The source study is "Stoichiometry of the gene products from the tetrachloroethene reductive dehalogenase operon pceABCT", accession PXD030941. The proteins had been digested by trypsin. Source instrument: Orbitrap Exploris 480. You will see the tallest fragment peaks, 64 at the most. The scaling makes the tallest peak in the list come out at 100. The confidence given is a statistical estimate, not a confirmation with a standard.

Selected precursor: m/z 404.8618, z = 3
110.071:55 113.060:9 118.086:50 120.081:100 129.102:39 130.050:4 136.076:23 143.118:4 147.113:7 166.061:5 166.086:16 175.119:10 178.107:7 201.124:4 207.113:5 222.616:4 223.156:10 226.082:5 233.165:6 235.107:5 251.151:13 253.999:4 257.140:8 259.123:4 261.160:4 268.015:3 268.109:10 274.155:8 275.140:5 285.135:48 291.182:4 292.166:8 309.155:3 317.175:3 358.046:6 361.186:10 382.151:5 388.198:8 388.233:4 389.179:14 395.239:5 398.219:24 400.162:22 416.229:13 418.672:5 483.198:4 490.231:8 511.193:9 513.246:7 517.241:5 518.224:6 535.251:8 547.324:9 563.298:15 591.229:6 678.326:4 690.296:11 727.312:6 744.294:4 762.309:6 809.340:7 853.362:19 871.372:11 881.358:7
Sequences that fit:
#1 KYNEDFHLF [high]
Calculated mass: 1211.5611 Da
Mass error: +2.0 ppm
Neutral mass: 1211.564 Da
Termini: one end was not made by the enzyme
Peaks accounted for: 110.07 is immonium H | 120.08 is immonium F | 136.08 is immonium Y | 166.09 is y1+ | 259.12 is b4-H2O++ | 261.16 is y2-H2O+ | 274.16 is b2-H2O+ | 275.14 is b2-NH3+ | 292.17 is b2+ | 388.20 is b3-H2O+ | 389.18 is b3-NH3+ | 398.22 is y3-H2O+ | 400.16 is DFH internal | 416.23 is y3+ | 513.25 is DFHL internal | 517.24 is b4-H2O+ | 518.22 is b4-NH3+ | 535.25 is b4+ | 563.30 is y4+ | 678.33 is y5+